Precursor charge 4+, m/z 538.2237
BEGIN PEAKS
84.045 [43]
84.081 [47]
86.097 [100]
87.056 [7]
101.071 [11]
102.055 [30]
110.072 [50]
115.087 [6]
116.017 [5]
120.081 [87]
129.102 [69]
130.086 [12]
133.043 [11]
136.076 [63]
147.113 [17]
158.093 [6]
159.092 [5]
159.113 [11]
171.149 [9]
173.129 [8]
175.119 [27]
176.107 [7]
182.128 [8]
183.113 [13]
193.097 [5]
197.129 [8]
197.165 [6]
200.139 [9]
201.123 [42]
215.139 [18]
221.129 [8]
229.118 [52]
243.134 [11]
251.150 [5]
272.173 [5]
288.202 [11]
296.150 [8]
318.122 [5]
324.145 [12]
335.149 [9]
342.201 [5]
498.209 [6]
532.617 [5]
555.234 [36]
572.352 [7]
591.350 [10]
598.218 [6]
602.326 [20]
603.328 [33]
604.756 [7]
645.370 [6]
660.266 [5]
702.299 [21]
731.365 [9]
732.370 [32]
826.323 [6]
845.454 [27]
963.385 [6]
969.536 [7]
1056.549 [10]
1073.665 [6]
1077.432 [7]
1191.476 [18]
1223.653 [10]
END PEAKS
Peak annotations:
84.045	imm E-18
86.097	imm L/I
87.056	imm N
101.071	imm Q
102.055	imm E
110.072	imm H
120.081	imm F
133.043	imm C(cam)
136.076	imm Y
158.093	y1-17
159.092	imm W
175.119	y1
201.123	int LD-28
229.118	int LD
296.150	a2
318.122	y2-17
324.145	b2
335.149	y2
498.209	y3
555.234	y4
598.218	b4
660.266	b10^2+
702.299	y5
826.323	b6
963.385	b7
1077.432	b8
1191.476	b9
Peptide matches:
1) HWNC(+57.02)LDHNNQEFGYC(+57.02)R - near certain
Modified residues: carbamidomethylation on C4 and carbamidomethylation on C15
Chemical formula: C91H124N30O28S2
Matched intensity: 58%
Bond coverage: 12 of 15
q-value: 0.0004
Protein's organism: Nematostella vectensis
Measured neutral mass: 2148.866 Da

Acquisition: The sample derives from Nematostella vectensis. The protease used was trypsin. For these measurements the instrument was Q Exactive. Fragment peaks have been charge-reduced to 1+ wherever their charge could be determined.